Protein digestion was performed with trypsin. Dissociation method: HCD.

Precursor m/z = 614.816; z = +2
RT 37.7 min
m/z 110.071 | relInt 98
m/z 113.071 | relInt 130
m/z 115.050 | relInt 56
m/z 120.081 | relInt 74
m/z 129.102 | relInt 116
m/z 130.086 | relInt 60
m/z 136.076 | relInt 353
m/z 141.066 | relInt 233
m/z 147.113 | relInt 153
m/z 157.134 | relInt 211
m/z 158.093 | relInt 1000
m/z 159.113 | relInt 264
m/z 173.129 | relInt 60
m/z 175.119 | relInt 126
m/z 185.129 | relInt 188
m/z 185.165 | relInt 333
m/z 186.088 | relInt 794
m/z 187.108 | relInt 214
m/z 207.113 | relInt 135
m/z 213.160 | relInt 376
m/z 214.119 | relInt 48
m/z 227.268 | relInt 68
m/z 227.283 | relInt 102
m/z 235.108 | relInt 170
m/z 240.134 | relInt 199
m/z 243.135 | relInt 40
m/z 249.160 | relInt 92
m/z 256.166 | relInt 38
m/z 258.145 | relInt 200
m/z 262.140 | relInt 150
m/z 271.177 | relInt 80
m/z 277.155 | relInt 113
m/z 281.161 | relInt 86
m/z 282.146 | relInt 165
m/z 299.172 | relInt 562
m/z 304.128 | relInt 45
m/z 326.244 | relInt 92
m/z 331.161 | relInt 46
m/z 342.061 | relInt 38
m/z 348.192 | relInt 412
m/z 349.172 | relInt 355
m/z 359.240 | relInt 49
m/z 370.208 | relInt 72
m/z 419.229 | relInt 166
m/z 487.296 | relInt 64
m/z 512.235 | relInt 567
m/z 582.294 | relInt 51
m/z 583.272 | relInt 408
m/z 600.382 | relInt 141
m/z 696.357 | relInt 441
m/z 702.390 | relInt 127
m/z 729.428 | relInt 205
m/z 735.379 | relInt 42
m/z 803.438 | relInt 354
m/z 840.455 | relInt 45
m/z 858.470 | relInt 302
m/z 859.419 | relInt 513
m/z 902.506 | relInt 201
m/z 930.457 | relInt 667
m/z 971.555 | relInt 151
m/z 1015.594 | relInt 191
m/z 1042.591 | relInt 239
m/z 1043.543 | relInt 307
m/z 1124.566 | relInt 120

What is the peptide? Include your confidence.
NALAYLAYSDK
Estimated probability: 99%

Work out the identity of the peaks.
y1-H2O+ = 129.102; y1-NH3+ = 130.086; imm(Y) = 136.076; y1+ = 147.113; internal AL-CO = 157.134; a2+ = 158.093; internal AL = 185.129; b2+ = 186.088; internal AY-CO = 207.113; internal AY = 235.108; internal YL-CO = 249.160; internal ALA = 256.166; y2+ = 262.140; a3+ = 271.177; internal YL = 277.155; b3-H2O+ = 281.161; b3-NH3+ = 282.146; b3+ = 299.172; y3-H2O+ = 331.161; internal LAY = 348.192; y3+ = 349.172; b4+ = 370.208; internal ALAY = 419.229; y4+ = 512.235; y5+ = 583.272; y6+ = 696.357; y7+ = 859.419; y8+ = 930.457; y9+ = 1043.543

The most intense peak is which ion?
m/z 158.093 represents a2+, namely the first 2 residues (NA), charge 1+, minus CO.

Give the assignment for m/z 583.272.
The ion y5+ gives the peak at m/z 583.272; it corresponds to the last 5 residues (AYSDK), charge 1+.

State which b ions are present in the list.
b2, b3 and b4.